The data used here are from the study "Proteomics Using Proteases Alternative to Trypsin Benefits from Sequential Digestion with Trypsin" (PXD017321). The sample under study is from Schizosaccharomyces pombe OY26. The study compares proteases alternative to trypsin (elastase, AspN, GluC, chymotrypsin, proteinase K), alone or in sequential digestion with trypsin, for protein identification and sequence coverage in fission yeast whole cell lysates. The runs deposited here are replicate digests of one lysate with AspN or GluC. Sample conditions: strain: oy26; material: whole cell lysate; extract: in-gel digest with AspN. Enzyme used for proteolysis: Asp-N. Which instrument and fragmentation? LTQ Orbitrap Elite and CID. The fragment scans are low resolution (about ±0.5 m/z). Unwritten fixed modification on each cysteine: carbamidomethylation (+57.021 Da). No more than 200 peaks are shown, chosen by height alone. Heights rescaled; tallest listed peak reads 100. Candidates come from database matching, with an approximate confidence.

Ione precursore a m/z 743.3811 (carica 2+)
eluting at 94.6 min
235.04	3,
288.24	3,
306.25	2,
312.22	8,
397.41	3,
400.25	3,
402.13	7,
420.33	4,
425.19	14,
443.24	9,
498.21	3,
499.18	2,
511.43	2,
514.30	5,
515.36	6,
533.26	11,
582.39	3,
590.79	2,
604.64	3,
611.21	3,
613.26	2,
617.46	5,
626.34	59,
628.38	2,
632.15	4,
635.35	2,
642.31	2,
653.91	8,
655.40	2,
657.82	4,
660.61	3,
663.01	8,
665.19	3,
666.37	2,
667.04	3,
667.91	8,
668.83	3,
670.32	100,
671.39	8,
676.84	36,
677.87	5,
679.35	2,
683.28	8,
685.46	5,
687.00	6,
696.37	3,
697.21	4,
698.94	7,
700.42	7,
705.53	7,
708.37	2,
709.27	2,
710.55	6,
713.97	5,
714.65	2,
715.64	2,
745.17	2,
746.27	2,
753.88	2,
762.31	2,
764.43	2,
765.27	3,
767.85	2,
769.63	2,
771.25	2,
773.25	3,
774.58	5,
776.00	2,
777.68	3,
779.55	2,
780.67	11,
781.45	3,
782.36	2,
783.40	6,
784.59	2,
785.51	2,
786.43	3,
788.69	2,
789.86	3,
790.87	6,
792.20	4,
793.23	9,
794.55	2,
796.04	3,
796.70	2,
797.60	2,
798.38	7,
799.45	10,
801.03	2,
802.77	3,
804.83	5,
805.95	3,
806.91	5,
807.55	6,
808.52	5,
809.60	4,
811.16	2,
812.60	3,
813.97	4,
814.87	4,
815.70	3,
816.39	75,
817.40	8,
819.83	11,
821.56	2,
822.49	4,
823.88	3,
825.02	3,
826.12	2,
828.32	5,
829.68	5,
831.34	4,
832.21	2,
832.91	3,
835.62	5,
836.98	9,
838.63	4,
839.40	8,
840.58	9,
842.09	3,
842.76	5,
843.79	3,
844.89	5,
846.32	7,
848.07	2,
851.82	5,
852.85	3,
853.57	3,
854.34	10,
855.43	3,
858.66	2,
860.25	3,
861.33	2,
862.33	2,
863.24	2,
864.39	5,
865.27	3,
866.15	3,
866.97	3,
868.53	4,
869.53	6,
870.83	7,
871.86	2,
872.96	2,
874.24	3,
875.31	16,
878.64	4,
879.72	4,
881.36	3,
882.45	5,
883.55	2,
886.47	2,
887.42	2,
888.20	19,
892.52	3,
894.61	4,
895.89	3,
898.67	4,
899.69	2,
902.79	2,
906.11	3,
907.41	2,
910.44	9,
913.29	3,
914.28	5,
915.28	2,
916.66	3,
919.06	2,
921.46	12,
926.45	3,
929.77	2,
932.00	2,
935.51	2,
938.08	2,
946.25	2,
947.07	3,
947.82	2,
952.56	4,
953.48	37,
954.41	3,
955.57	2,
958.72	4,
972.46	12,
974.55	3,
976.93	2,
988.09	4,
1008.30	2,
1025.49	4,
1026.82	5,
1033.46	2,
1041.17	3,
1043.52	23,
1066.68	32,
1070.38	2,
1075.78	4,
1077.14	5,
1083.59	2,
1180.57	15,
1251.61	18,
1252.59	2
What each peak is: 235.04: y2 | 533.26: y5 | 816.39: y8 | 972.46: y9 | 1043.52: y10 | 443.24: b4 | 514.30: b5 | 670.32: b6 | 854.34: b8 | 953.48: b9 | 1066.68: b10 | 1180.57: b11 | 1251.61: b12 | 626.34: b12(2+) | 676.84: b13(2+) | 798.38: y8-H2O | 799.45: y8-NH3 | 1025.49: y10-H2O | 312.22: b3-H2O | 425.19: b4-H2O | 935.51: b9-H2O | 642.31: a6 | 671.39: b6 13C | 817.40: y8 13C | 855.43: b8 13C | 1252.59: b12 13C
Match: [Acetyl]-AESIARPSVLNATD 99%
Chemical formula: C62H104N18O24
Calculated monoisotopic mass: 1484.7471 Da
Mass error: +0.4 ppm
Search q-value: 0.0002
Organism: Schizosaccharomyces pombe
Residues the ladder does not order: A1-I4, P7-S8